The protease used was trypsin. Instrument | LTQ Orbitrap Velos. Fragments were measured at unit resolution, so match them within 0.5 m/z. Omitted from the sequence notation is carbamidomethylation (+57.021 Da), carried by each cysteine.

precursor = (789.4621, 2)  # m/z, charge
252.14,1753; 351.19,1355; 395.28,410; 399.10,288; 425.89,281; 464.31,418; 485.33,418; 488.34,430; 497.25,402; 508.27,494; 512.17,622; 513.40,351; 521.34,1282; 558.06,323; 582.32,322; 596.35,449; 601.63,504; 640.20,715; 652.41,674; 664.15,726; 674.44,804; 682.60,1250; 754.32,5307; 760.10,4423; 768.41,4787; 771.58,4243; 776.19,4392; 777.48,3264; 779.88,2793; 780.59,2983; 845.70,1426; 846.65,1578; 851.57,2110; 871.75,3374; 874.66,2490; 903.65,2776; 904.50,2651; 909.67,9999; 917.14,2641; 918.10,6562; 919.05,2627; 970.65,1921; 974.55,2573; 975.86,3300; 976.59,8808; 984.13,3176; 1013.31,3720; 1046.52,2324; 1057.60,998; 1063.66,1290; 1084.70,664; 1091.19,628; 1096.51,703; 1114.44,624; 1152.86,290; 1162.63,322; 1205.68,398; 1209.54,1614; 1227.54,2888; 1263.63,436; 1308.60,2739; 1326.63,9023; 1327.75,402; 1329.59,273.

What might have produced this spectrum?
ATAATVVLQAMGLVPK[+8.0142], very strong

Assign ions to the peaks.
252.14 y2+, 351.19 y3+, 464.31 y4+, 497.25 b6-H2O+, 521.34 y5+, 596.35 b7-H2O+, 652.41 y6+, 754.32 y15++, 780.59 precursor-H2O++, 851.57 y8+, 1046.52 y10-NH3+, 1057.60 b11+, 1063.66 y10+, 1096.51 b12-H2O+, 1114.44 b12+, 1162.63 y11+, 1209.54 b13-H2O+, 1227.54 b13+, 1263.63 y12+, 1308.60 b14-H2O+, 1326.63 b14+, 1327.75 b14+ isotope

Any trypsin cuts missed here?
Zero missed sites.

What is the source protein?
Isoform A of Protein SON (SON, P18583-2), residues 2110 to 2125.

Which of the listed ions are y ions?
y2, y3, y4, y5, y6, y8, y10, y11, y12 and y15.

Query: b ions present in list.
b11, b12, b13 and b14.